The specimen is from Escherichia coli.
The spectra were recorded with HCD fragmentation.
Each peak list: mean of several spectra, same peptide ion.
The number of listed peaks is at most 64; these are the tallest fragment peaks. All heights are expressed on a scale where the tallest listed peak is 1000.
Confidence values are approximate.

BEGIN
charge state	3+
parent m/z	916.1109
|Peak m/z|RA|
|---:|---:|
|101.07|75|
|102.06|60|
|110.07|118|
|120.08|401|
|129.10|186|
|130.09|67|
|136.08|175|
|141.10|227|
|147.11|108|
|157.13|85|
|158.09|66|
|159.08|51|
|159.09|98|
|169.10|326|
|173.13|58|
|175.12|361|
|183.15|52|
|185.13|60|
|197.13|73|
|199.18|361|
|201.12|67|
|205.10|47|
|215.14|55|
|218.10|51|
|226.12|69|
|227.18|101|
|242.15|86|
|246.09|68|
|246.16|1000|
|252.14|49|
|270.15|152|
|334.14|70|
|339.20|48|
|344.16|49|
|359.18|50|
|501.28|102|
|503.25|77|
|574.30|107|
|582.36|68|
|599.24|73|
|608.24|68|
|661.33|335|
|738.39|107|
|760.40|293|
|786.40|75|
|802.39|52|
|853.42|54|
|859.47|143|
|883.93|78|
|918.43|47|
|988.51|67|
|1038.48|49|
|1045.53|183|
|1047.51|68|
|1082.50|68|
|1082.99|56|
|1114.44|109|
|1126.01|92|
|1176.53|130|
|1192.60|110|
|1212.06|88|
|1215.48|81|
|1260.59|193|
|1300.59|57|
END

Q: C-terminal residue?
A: Arginine, written R.

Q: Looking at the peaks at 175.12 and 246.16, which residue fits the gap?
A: It works out to 71.04, which fits alanine (A) (residue mass 71.04).

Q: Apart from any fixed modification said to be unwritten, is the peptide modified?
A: Yes, report a sodium ion in place of a proton on E10.

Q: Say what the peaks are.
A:
m/z 175.12: y1 +R
m/z 246.16: y2 +A
m/z 503.25: y5 +AAD
m/z 252.14: y5^2
m/z 574.30: y6 +A
m/z 661.33: y7 +S
m/z 760.40: y8 +V
m/z 859.47: y9 +V
m/z 988.51: y10 +E
m/z 1045.53: y11 +G
m/z 1192.60: y12 +F
m/z 918.43: y17^2
m/z 1082.50: y20^2 +AQE
m/z 1126.01: y21^2 +S
m/z 1176.53: y22^2 +T
m/z 1212.06: y23^2 +A
m/z 1260.59: y24^2 +P
m/z 227.18: b2 +LL
m/z 158.09: y1-17
m/z 344.16: y3-17
m/z 1038.48: y19-17^2
m/z 199.18: a2
m/z 141.10: internal PA-28
m/z 159.08: internal SA
m/z 169.10: internal PA
m/z 197.13: internal TL-18
m/z 205.10: internal FG
m/z 215.14: internal TL
m/z 270.15: internal PAT
m/z 334.14: internal FGE
m/z 101.07: Q immonium
m/z 102.06: E immonium
m/z 120.08: F immonium
m/z 136.08: Y immonium
m/z 1082.99: y20^2+i

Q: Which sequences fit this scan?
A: LLPATSAQEEYDTLFGEVVSAAADAR with a sodium ion in place of a proton (+21.982 Da); the site is not settled
Chance of being right: 0.99
Runners-up: none found

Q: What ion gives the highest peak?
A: Ion: y2. m/z: 246.16. Corresponds to the last 2 residues (AR), charge 1+.